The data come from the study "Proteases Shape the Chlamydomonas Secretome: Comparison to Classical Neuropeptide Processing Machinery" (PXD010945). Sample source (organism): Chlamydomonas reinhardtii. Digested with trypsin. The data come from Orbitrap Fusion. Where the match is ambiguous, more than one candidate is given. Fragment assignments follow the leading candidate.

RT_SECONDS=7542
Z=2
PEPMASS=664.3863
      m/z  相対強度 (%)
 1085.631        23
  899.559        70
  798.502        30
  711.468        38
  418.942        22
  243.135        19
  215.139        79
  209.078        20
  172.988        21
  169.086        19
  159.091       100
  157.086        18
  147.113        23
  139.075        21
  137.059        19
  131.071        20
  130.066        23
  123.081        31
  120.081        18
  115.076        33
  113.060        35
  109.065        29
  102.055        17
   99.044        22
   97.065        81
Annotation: 159.091 immonium W, 215.139 a2, 899.559 y8, 711.468 y6, 798.502 y7, 147.113 y1, 1085.631 y9, 243.135 b2, 102.055 immonium E
Ranked matches:
- LEWTSPLQIIK (prob. 0.99)
Modifications: none
Chemical formula: C63H102N14O17
Calculated mass: 1326.7547 Da
Explained intensity: 48%
Bonds covered: 5 of 10
Protein's organism: Chlamydomonas reinhardtii
Observed mass: 1326.758 Da
Order not shown by the fragments: L1-E2, P6-I10